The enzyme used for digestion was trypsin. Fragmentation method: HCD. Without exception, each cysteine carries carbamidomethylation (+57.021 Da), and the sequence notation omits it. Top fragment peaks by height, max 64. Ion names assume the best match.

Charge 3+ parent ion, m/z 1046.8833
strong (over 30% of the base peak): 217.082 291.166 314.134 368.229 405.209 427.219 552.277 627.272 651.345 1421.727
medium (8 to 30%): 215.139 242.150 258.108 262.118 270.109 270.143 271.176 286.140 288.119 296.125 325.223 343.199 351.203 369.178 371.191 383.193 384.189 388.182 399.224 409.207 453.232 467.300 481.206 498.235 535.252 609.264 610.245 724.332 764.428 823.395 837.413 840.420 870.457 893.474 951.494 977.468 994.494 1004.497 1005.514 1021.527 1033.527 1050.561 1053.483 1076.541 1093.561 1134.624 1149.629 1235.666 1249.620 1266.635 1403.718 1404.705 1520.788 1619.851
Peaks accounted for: no ion series assigned
Interpretation: no reliable match
Observed mass: 3137.628 Da